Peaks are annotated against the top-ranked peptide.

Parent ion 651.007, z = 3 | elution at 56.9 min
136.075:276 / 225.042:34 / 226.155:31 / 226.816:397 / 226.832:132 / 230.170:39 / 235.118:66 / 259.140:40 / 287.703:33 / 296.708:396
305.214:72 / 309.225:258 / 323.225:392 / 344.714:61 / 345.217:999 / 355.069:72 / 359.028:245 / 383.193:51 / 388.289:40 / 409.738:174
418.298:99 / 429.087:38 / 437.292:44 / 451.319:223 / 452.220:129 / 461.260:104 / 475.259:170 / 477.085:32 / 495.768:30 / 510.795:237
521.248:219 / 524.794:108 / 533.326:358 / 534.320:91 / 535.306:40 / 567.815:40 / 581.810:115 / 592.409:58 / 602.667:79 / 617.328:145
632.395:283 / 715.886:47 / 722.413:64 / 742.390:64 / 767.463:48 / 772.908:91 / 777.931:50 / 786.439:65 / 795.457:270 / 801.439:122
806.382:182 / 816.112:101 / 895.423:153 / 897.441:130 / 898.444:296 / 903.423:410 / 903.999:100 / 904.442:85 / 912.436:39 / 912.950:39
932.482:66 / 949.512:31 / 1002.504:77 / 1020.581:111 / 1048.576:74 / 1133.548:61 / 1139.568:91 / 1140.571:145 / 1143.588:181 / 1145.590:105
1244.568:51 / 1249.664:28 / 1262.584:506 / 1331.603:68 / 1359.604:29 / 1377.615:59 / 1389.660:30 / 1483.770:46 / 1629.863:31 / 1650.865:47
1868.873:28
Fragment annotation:
  259.140 y2-NH3
  287.703 b2^2+
  305.214 tag ion
  345.217 b3^2+
  383.193 internal PGVE
  409.738 b4^2+
  418.298 b1
  452.220 y9^2+
  475.259 b5^2+
  521.248 y5
  524.794 b6^2+
  715.886 b10^2+
  772.908 b12^2+
  801.439 b4-NH3
  806.382 y8
  932.482 b5-NH3
  949.512 b5
  1002.504 y10
  1020.581 a6
  1048.576 b6
  1133.548 y11
  1244.568 y12-H2O
  1262.584 y12
  1359.604 y13-H2O
  1377.615 y13
First choice: [TMTpro]-IRN[Deamidated]EMVPGVEGGMTR, probability 99%
Mods: a TMTpro tag on the N-terminus and deamidation on N3
Elemental formula: C75[13C]7H140N22[15N]2O26S2
Intensity explained: 34%
Observed mass: 1949.999 Da

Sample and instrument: Enzymatic digestion was performed using trypsin. The experiment used Orbitrap Fusion Lumos as its mass spectrometer.